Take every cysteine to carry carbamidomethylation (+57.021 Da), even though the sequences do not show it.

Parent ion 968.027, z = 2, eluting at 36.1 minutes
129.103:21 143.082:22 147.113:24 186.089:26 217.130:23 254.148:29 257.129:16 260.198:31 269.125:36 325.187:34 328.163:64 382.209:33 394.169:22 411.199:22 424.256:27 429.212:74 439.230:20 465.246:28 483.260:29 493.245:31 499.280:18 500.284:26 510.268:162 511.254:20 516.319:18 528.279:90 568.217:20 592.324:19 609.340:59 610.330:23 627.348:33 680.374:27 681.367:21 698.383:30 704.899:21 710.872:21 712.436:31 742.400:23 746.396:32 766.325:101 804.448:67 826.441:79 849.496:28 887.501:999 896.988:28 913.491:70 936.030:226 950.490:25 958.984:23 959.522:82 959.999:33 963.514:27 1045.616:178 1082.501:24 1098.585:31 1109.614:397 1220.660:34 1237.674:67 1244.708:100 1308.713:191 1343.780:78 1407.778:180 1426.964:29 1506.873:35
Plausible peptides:
  AAGQTVVAQPVHM[Oxidation]QQLLK	confident, 99%
Modifications: oxidation on M13; Formula: C84H143N25O25S; Calculated mass: 1934.0408 Da; Intensity explained: 59%; Bonds covered: 10 of 17; Protein match: E1A-binding protein p400 (EP400, Q96L91); Residues: 2951-2968; Species: Homo sapiens; Measured neutral mass: 1934.039 Da; Residues the ladder does not order: G3-Q4, P10-V11, H12-L16
Fragment ions:
129.103 y1-H2O
143.082 b2
147.113 y1
186.089 int(GQ)
260.198 y2
325.187 int(QPV)
328.163 b4
411.199 b5-H2O
429.212 b5
500.284 a6
510.268 b6-H2O
511.254 b6-NH3
528.279 b6
609.340 b7-H2O
627.348 b7
680.374 b8-H2O
681.367 b8-NH3
698.383 b8
712.436 y6-CH4SO
804.448 y14++
826.441 b9
849.496 y7-CH4SO
896.988 y16++
913.491 y7
936.030 p-CH4SO++
959.522 p-NH3++
1045.616 y9-CH4SO
1109.614 y9
1220.660 y10-NH3
1237.674 y10
1244.708 y11-CH4SO
1308.713 y11
1343.780 y12-CH4SO
1407.778 y12

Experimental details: The sample comes from Homo sapiens. Cleaved with trypsin. Precursor fragmentation: HCD.